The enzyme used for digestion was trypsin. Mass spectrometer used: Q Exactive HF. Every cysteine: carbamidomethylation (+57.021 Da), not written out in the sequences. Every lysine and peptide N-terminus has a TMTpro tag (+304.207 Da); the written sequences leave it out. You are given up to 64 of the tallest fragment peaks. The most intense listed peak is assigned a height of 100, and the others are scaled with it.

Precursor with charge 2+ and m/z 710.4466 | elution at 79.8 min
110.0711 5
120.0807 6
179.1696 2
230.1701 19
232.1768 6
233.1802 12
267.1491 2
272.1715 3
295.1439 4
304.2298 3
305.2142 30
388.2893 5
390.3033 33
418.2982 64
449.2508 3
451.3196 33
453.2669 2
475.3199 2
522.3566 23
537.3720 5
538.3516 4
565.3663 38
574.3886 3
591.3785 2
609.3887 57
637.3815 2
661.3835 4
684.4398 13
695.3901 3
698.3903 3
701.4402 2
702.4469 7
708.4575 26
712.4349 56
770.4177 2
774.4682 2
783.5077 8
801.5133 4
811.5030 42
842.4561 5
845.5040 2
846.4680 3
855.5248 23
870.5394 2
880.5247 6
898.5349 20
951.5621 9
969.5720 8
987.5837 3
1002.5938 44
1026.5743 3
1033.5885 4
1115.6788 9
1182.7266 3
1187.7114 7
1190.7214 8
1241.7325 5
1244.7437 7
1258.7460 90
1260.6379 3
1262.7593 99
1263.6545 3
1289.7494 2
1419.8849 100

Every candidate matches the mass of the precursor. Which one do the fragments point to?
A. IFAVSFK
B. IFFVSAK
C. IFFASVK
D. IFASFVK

Answer B: IFFVSAK. Series b and y, matched ions: 6 for A, 12 for B, 8 for C and 6 for D.

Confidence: 0.99
Explained peaks: 120.0807 (Imm-F); 267.1491 (int(FF-CO)); 295.1439 (int(FF)); 305.2142 (whole tag); 390.3033 (a1); 418.2982 (b1); 451.3196 (y1); 522.3566 (y2); 537.3720 (a2); 565.3663 (b2); 591.3785 (y3-H2O); 609.3887 (y3); 684.4398 (a3); 701.4402 (p-H2O^2); 708.4575 (y4); 712.4349 (b3); 783.5077 (a4); 811.5030 (b4); 855.5248 (y5); 870.5394 (a5); 880.5247 (b5-H2O); 898.5349 (b5); 951.5621 (b6-H2O); 969.5720 (b6); 1002.5938 (y6); 1419.8849 (p)